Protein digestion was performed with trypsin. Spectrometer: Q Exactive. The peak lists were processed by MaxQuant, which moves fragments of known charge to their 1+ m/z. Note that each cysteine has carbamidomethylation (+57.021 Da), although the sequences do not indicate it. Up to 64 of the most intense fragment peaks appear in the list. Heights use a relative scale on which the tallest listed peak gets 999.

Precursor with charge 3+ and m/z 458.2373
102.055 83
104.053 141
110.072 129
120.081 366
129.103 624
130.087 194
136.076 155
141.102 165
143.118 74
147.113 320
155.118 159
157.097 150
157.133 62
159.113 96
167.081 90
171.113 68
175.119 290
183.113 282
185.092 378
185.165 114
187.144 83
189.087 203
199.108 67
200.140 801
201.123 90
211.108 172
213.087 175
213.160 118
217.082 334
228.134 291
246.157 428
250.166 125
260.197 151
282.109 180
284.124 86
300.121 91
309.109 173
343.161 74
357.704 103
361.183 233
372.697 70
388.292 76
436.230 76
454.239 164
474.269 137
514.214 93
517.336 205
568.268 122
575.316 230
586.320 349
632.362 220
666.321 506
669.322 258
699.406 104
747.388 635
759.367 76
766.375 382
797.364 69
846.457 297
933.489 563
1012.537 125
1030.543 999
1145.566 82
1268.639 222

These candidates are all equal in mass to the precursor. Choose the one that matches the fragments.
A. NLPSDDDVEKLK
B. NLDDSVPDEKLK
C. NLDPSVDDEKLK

(C)
Matching b and y ions: 7 for A, 9 for B and 12 for C.

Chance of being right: 99%
Annotation: {"y(1)": 147.113, "y(2)": 260.197, "y(3)": 388.292, "y(4)": 517.336, "y(5)": 632.362, "y(6)": 747.388, "y(7)": 846.457, "y(8)": 933.489, "y(9)": 1030.543, "y(10)": 1145.566, "b(2)": 228.134, "b(3)": 343.161, "y(1)-H2O": 129.103, "y(1)-NH3": 130.087, "y(4)-H2O^2+": 250.166, "y(9)-H2O": 1012.537, "b(2)-NH3": 211.108, "a(2)": 200.140, "internal-DPS-H2O": 282.109, "internal-DPS": 300.121, "internal-PSVDD": 514.214, "immonium E": 102.055}